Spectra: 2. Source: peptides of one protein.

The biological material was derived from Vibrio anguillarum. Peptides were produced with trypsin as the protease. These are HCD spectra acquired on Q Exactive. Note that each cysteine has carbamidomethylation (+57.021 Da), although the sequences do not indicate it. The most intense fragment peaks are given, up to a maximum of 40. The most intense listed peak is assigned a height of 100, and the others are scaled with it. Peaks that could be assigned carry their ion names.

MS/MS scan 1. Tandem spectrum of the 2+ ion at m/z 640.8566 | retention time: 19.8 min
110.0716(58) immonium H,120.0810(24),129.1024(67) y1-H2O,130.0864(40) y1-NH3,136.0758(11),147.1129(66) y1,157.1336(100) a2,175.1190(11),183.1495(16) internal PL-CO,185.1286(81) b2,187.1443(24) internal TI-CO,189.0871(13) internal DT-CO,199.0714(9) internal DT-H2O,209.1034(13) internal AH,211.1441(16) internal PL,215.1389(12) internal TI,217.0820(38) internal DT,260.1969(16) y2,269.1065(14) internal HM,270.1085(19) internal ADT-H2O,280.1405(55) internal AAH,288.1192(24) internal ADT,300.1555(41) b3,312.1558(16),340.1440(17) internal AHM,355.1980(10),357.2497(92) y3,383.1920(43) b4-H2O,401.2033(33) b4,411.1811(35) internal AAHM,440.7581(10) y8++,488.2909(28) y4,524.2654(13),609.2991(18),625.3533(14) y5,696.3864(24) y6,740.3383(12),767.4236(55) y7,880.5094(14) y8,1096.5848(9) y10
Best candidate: LADTIAAHMPLK (prob. 0.99)

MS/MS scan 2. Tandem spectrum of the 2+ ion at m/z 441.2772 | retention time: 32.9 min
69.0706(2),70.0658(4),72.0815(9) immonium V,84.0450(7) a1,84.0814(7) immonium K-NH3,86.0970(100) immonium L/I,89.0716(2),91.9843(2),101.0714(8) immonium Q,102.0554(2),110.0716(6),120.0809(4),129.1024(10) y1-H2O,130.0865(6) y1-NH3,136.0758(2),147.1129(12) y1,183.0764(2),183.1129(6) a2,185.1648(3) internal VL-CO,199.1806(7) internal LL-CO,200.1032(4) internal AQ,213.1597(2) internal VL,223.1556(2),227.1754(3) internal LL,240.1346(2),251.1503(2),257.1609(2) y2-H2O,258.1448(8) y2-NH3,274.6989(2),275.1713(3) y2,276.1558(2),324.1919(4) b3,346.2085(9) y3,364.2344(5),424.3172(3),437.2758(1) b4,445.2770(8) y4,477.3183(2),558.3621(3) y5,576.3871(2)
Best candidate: (-17.03)-QVLLVAQK (prob. 0.99)

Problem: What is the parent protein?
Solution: Lon protease (lon, A0ABR9Z3B9).

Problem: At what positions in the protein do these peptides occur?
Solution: QVLLVAQK (49-56), LADTIAAHMPLK (164-175).

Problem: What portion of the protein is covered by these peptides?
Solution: The coverage comes to 20 of 783 residues, or 3%.